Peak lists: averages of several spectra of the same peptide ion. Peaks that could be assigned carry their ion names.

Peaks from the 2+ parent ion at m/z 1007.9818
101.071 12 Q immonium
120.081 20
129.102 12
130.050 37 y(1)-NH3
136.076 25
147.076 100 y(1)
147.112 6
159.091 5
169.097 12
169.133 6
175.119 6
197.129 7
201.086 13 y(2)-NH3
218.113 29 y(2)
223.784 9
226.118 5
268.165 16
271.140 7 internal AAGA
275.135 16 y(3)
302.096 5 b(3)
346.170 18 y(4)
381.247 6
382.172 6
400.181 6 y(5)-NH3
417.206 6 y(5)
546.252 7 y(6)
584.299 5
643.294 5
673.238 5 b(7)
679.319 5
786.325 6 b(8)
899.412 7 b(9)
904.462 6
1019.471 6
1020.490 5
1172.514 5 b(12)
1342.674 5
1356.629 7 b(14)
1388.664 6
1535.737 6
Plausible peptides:
1) GDEAGDQLLSDALALEAAGAQ - 99%
Formula: C83H135N23O35 | Monoisotopic mass: 2013.9491 Da | Share of listed intensity explained: 60% | Taxon: Escherichia coli | Stretches of unproven order: G1-E3, A4-Q7, S10-A12, L13-A14

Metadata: The material is from Escherichia coli. Fragmentation was done with HCD.